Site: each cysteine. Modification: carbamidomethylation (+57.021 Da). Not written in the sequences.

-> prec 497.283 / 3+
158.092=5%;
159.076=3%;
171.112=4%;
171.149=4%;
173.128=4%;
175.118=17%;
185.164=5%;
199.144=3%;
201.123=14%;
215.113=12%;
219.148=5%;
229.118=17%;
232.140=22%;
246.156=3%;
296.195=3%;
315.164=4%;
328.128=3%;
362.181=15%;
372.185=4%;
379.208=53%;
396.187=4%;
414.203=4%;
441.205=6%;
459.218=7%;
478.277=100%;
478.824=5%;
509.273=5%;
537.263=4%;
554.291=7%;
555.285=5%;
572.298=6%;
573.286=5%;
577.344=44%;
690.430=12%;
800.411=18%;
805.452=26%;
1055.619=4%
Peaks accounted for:
175.12: y_1 +R
232.14: y_2 +G
379.21: y_3 +F
478.28: y_4 +V
577.34: y_5 +V
690.43: y_6 +L
805.45: y_7 +D
171.11: b_2 +LG
372.19: b_4 +SN
459.22: b_5 +S
572.30: b_6 +L
800.41: b_8 +ID
158.09: y_1-NH3
215.11: y_2-NH3
362.18: y_3-NH3
441.21: b_5-H2O
554.29: b_6-H2O
171.15: int VV-CO
173.13: int SL-CO
199.14: int VV
201.12: int SL
229.12: int ID
315.16: int NSL
Putative peptide: LGSNSLIDLVVFGR
Est. probability: 99%
Mods: none
Chemical formula: C67H112N18O20
Intensity explained: 87%
Cleavages seen: 11 of 13
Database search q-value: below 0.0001
Taxon: Ruegeria pomeroyi
Neutral mass: 1488.827 Da
Order not shown by the fragments: L1-G2, S3-N4

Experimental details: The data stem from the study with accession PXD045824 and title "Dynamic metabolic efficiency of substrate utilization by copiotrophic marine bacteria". The study covers Alteromonas macleodii and Ruegeria pomeroyi DSS-3. Recorded for this sample: strain: DSS-3; material: cells; medium: acetate. Cleaved with trypsin. Spectra from Orbitrap Fusion.